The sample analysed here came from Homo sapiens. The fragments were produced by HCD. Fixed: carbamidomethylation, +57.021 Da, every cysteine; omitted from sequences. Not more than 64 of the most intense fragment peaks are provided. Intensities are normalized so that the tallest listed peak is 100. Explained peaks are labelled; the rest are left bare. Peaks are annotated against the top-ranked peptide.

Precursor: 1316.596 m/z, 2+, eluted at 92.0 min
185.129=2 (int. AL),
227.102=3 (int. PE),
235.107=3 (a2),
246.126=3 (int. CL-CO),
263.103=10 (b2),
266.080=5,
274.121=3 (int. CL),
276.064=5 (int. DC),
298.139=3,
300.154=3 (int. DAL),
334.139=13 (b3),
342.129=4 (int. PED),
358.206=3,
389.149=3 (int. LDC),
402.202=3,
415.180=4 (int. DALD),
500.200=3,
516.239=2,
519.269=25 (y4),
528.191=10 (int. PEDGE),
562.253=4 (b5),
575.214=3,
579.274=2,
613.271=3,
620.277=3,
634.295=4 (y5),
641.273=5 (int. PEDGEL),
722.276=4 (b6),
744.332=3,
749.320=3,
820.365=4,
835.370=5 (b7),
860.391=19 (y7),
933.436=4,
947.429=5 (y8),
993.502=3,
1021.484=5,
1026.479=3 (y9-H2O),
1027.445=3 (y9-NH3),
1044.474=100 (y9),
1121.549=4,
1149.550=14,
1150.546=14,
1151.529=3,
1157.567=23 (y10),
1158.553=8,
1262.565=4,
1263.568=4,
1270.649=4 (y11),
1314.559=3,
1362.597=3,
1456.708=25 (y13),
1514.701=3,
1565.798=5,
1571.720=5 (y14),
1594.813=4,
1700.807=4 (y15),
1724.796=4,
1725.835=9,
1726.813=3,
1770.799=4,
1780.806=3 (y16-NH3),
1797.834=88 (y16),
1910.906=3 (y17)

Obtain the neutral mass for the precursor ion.
2631.177 Da = 2 × (m/z − 1.00728).

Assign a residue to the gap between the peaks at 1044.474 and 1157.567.
The distance between the peaks is 113.093, which fits the residue mass of leucine or isoleucine (L/I), 113.084.

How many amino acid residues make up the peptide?
Length: 23 residues.

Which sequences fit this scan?
1) FDALDCLPEDGELLPSPEDCALR, 0.99

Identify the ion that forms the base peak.
Peak m/z 1044.474 -> y9: the last 9 residues (PSPEDCALR), charge 1+.

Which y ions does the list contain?
y4, y5, y7, y8, y9, y10, y11, y13, y14, y15, y16 and y17.

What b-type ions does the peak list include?
b2, b3, b5, b6 and b7.

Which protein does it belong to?
Ubiquitin-like modifier-activating enzyme 7 (UBA7, P41226), residues 389 to 411.